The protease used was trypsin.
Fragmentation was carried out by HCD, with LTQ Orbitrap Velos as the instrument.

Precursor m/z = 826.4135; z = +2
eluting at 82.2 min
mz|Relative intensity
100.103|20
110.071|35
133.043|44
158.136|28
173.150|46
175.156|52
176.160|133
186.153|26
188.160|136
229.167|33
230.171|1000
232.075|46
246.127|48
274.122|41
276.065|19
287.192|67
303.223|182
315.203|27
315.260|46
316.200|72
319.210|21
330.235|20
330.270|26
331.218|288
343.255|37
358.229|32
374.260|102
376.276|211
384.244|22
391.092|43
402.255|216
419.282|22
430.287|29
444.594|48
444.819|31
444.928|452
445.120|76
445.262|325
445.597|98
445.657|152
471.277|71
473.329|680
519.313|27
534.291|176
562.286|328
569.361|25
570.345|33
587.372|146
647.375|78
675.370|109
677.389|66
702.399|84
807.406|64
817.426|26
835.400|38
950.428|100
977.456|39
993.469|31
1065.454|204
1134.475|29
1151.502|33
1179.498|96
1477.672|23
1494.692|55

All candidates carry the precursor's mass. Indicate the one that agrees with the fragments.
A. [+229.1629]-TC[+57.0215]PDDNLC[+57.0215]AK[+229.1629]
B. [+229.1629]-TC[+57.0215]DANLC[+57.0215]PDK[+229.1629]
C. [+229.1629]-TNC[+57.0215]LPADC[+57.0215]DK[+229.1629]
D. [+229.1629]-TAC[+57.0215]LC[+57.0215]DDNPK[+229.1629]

D, peptide [+229.1629]-TAC[+57.0215]LC[+57.0215]DDNPK[+229.1629].

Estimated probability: 0.99
Peak assignments:
376.276 y1
473.329 y2
587.372 y3
702.399 y4
817.426 y5
977.456 y6
331.218 b1
402.255 b2
562.286 b3
675.370 b4
835.400 b5
950.428 b6
1065.454 b7
1179.498 b8
569.361 y3-H2O
570.345 y3-NH3
384.244 b2-H2O
303.223 a1
374.260 a2
534.291 a3
647.375 a4
807.406 a5
1151.502 a8
232.075 int AC[+57.0215]
246.127 int C[+57.0215]L-CO
274.122 int C[+57.0215]L
276.065 int C[+57.0215]D
391.092 int C[+57.0215]DD
133.043 imm(C(cam))
230.171 intact tag